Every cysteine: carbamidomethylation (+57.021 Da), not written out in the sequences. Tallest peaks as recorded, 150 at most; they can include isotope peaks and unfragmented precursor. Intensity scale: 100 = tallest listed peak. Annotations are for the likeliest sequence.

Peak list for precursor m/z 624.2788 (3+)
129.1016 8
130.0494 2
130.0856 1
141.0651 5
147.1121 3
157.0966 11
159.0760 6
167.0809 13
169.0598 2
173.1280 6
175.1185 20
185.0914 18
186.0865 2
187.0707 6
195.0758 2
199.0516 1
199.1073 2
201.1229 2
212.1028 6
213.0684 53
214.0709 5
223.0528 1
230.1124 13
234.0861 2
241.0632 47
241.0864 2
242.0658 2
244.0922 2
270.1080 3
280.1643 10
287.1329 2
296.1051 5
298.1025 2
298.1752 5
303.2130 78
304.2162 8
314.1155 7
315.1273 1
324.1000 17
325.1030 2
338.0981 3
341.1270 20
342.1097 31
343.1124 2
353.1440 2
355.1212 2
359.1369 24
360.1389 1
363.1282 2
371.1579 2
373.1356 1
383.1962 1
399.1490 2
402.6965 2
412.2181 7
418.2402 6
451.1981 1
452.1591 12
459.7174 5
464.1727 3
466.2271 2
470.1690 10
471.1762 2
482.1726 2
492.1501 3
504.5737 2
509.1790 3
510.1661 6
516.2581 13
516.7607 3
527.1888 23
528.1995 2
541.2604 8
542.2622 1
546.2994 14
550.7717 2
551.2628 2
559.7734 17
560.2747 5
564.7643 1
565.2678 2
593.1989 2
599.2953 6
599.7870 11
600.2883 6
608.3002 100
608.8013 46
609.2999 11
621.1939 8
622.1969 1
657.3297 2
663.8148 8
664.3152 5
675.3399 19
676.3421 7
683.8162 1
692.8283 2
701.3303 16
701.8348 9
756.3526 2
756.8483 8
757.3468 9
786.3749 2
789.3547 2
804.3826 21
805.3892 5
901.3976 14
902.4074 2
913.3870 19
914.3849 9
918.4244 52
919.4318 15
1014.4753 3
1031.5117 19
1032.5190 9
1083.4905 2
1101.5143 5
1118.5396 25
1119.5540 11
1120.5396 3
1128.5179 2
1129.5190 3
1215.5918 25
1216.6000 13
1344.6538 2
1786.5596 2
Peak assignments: int(Q[Ammonia-loss]G-CO) = 141.0651 | int(PS-CO) = 157.0966 | int(GE-CO) = 159.0760 | int(PS-H2O) = 167.0809 | int(Q[Ammonia-loss]G) = 169.0598 | int(SL-CO) = 173.1280 | y1 = 175.1185 | int(PS) = 185.0914 | int(GE) = 187.0707 | int(PT) = 199.1073 | int(SL) = 201.1229 | int(NE) = 244.0922 | int(TQ[Ammonia-loss]G) = 270.1080 | int(PSL-H2O) = 280.1643 | int(Q[Ammonia-loss]GE) = 298.1025 | int(PSL) = 298.1752 | y2 = 303.2130 | y2 isotope = 304.2162 | b3-H2O = 341.1270 | int(NEE-H2O) = 355.1212 | b3 = 359.1369 | b3 isotope = 360.1389 | int(GEPS) = 371.1579 | int(NEE) = 373.1356 | int(TQ[Ammonia-loss]GE) = 399.1490 | y6++ = 402.6965 | int(PSLN) = 412.2181 | y3 = 418.2402 | y7-NH3++ = 451.1981 | b4-H2O = 452.1591 | y7++ = 459.7174 | b4 = 470.1690 | b4 isotope = 471.1762 | b5-H2O = 509.1790 | b5-NH3 = 510.1661 | y8++ = 516.2581 | y8++ isotope = 516.7607 | b5 = 527.1888 | int(PSLNE) = 541.2604 | int(PSLNE) isotope = 542.2622 | y4 = 546.2994 | y9-H2O++ = 550.7717 | y9-NH3++ = 551.2628 | y9++ = 559.7734 | y9++ isotope = 560.2747 | y10-H2O++ = 599.2953 | y10-NH3++ = 599.7870 | y10-NH3++ isotope = 600.2883 | y10++ = 608.3002 | y10++ isotope = 608.8013 | y10++ 2nd isotope = 609.2999 | y5-H2O = 657.3297 | y11-H2O++ = 663.8148 | y11-H2O++ isotope = 664.3152 | y5 = 675.3399 | y5 isotope = 676.3421 | y12++ = 701.3303 | y12++ isotope = 701.8348 | y13++ = 756.8483 | y13++ isotope = 757.3468 | y6-H2O = 786.3749 | y6 = 804.3826 | y6 isotope = 805.3892 | y7-NH3 = 901.3976 | y7-NH3 isotope = 902.4074 | y7 = 918.4244 | y7 isotope = 919.4318 | y8-NH3 = 1014.4753 | y8 = 1031.5117 | y8 isotope = 1032.5190 | y9-NH3 = 1101.5143 | y9 = 1118.5396 | y10 = 1215.5918 | y10 isotope = 1216.6000
Best match: CPTQ[Ammonia-loss]GEPSLNEEQDKR, 75%

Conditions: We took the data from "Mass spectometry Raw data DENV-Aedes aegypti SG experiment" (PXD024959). The study's record names Aedes aegypti and Dengue virus. The proteins were cleaved with trypsin.